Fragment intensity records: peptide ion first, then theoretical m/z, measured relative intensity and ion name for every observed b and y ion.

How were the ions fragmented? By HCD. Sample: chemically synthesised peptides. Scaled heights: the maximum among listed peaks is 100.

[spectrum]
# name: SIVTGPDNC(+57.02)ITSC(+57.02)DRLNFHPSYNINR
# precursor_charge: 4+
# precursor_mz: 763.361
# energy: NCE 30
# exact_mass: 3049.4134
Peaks
175.119/9 "y1"
201.123/100 "b2"
300.192/23 "b3"
401.239/11 "b4"
402.246/3 "y3"
432.222/21 "y7 2+"
500.752/4 "y8 2+"
665.315/11 "y16 3+"
679.352/6 "y5"
703.009/7 "y17 3+"
756.353/10 "y18 3+"
765.900/12 "y12 2+"
766.384/19 "y6"
794.367/22 "y19 3+"
832.710/3 "y20 3+"
863.437/85 "y7"
865.061/67 "y21 3+"
884.068/68 "y22 3+"
903.429/10 "y14 2+"
917.750/51 "y23 3+"
921.427/3 "b24 3+"
946.945/17 "y15 2+"
950.773/23 "y24 3+"
997.469/40 "y16 2+"
1000.496/8 "y8"
1054.010/24 "y17 2+"
1134.026/13 "y18 2+"
1191.047/10 "y19 2+"
1248.561/6 "y20 2+"

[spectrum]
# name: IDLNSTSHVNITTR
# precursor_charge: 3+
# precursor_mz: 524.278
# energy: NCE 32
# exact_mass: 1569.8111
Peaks
175.119/7 "y1"
229.118/46 "b2"
276.167/4 "y2"
342.202/3 "b3"
377.214/15 "y3"
420.738/17 "y7 2+"
456.245/1 "b4"
464.254/13 "y8 2+"
484.246/1 "b9 2+"
490.298/8 "y4"
514.778/15 "y9 2+"
541.267/1 "b10 2+"
558.294/47 "y10 2+"
597.809/4 "b11 2+"
604.341/38 "y5"
615.315/72 "y11 2+"
648.333/1 "b12 2+"
671.857/79 "y12 2+"
703.410/32 "y6"
729.371/100 "y13 2+"
840.469/20 "y7"
927.501/23 "y8"
1028.548/11 "y9"
1081.527/2 "b10"
1115.580/10 "y10"
1229.623/3 "y11"

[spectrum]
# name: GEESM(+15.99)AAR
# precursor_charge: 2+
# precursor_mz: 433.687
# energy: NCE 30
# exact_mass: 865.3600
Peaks
175.119/54 "y1"
187.071/99 "b2"
232.618/5 "y4 2+"
246.156/23 "y2"
276.134/6 "y5 2+"
317.193/56 "y3"
464.229/23 "y4"
551.261/90 "y5"
680.303/100 "y6"

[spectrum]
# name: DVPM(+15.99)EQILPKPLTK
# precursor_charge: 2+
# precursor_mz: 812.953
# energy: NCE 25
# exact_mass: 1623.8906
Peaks
147.113/1 "y1"
215.103/1 "b2"
248.160/1 "y2"
458.297/4 "y4"
583.861/1 "y10 2+"
657.378/1 "y11 2+"
683.445/11 "y6"
705.905/100 "y12 2+"
716.292/1 "b6"
755.439/5 "y13 2+"
796.529/5 "y7"
829.376/3 "b7"
909.613/2 "y8"
942.460/5 "b8"
1037.672/2 "y9"
1166.714/2 "y10"
1313.750/1 "y11"
1410.802/1 "y12"

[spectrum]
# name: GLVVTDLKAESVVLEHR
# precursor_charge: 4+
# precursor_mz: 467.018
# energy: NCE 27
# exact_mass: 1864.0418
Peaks
156.593/2 "y2 2+"
171.113/40 "b2"
175.119/7 "y1"
270.181/12 "b3"
277.656/9 "y4 2+"
312.178/17 "y2"
327.190/18 "y5 2+"
369.250/1 "b4"
376.724/2 "y6 2+"
420.240/3 "y7 2+"
427.582/8 "y11 3+"
441.220/26 "y3"
465.925/4 "y12 3+"
499.607/33 "y13 3+"
520.280/6 "y9 2+"
532.630/45 "y14 3+"
554.305/56 "y4"
557.311/2 "b11 2+"
565.653/25 "y15 3+"
584.328/13 "y10 2+"
585.324/2 "b6"
640.870/18 "y11 2+"
653.373/35 "y5"
698.383/20 "y12 2+"
748.907/100 "y13 2+"
752.441/4 "y6"
798.441/14 "y14 2+"
839.473/5 "y7"
968.516/7 "y8"
1026.583/1 "b10"
1039.553/13 "y9"
1167.648/2 "y10"

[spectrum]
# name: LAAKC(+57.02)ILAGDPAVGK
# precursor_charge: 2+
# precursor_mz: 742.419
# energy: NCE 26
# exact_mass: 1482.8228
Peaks
147.113/8 "y1"
185.128/6 "b2"
204.134/25 "y2"
256.166/5 "b3"
303.203/10 "y3"
374.240/1 "y4"
384.261/8 "b4"
471.293/100 "y5"
544.291/15 "b5"
555.802/2 "b11 2+"
586.320/8 "y6"
591.321/7 "b12 2+"
614.840/23 "y12 2+"
640.855/2 "b13 2+"
643.341/25 "y7"
650.358/23 "y13 2+"
657.375/25 "b6"
685.877/7 "y14 2+"
714.378/34 "y8"
770.459/18 "b7"
827.462/31 "y9"
841.496/22 "b8"
898.518/5 "b9"
940.546/18 "y10"
1013.545/55 "b10"
1100.577/37 "y11"
1181.635/6 "b12"
1228.672/4 "y12"
1280.703/14 "b13"
1299.709/1 "y13"

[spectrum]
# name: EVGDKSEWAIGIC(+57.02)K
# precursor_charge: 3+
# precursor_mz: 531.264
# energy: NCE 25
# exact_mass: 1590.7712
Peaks
147.113/9 "y1"
229.118/12 "b2"
295.670/24 "y5 2+"
307.143/10 "y2"
331.189/7 "y6 2+"
420.228/7 "y3"
424.228/6 "y7 2+"
477.249/100 "y4"
590.333/61 "y5"
661.370/27 "y6"
682.337/70 "y12 2+"
731.872/7 "y13 2+"
1002.453/4 "b9"

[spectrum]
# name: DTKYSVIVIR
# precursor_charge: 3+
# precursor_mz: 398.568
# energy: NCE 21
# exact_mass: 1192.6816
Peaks
175.119/5 "y1"
194.139/6 "y3 2+"
217.082/2 "b2"
250.681/17 "y4 2+"
288.203/27 "y2"
298.140/1 "b5 2+"
300.216/1 "y5 2+"
345.177/1 "b3"
347.674/1 "b6 2+"
387.271/100 "y3"
404.216/1 "b7 2+"
489.311/3 "y8 2+"
500.355/59 "y4"
508.240/2 "b4"
539.835/1 "y9 2+"
595.272/23 "b5"
599.424/2 "y5"
686.456/1 "y6"
694.341/45 "b6"
807.425/6 "b7"
849.519/1 "y7"

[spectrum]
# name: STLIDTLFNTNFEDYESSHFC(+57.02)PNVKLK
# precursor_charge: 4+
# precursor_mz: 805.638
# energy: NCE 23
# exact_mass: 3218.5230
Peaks
147.113/13 "y1"
189.087/69 "b2"
260.197/7 "y2"
302.171/82 "b3"
388.292/5 "y3"
415.255/56 "b4"
530.282/18 "b5"
615.327/9 "y10 2+"
631.330/36 "b6"
658.843/16 "y11 2+"
667.312/23 "y16 3+"
698.456/10 "y6"
723.364/24 "y12 2+"
739.009/21 "y18 3+"
744.414/51 "b7"
777.023/14 "y19 3+"
804.896/49 "y13 2+"
826.046/54 "y20 3+"
862.409/100 "y14 2+"
863.741/10 "y21 3+"
891.482/25 "b8"
897.423/12 "y22 3+"
926.930/98 "y15 2+"
935.766/24 "y23 3+"
973.460/22 "y24 3+"
1000.465/75 "y16 2+"
1011.155/14 "y25 3+"
1057.486/49 "y17 2+"
1108.010/32 "y18 2+"
1165.031/24 "y19 2+"
1238.566/19 "y20 2+"

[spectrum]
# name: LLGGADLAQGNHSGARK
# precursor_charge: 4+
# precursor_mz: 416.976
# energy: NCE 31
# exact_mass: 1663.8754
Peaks
147.113/27 "y1"
227.175/25 "b2"
284.197/3 "b3"
303.214/3 "y2"
328.185/18 "y6 2+"
341.218/3 "b4"
374.251/2 "y3"
385.207/5 "y7 2+"
412.255/7 "b5"
413.718/50 "y8 2+"
431.272/20 "y4"
477.747/37 "y9 2+"
480.243/3 "y15 3+"
513.265/100 "y10 2+"
518.305/50 "y5"
527.282/54 "b6"
569.807/26 "y11 2+"
627.321/22 "y12 2+"
640.366/11 "b7"
655.363/18 "y6"
662.839/4 "y13 2+"
691.350/5 "y14 2+"
719.861/8 "y15 2+"
769.406/8 "y7"
826.428/28 "y8"
954.486/5 "y9"
1025.524/4 "y10"

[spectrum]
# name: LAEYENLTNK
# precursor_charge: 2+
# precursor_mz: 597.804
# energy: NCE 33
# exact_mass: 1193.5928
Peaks
147.113/8 "y1"
185.128/100 "b2"
261.156/26 "y2"
314.171/26 "b3"
359.690/1 "y6 2+"
362.203/43 "y3"
441.222/4 "y7 2+"
475.287/16 "y4"
477.234/2 "b4"
505.743/1 "y8 2+"
589.330/36 "y5"
606.277/1 "b5"
718.373/44 "y6"
720.320/5 "b6"
833.404/1 "b7"
881.436/70 "y7"
1010.479/80 "y8"
1081.516/50 "y9"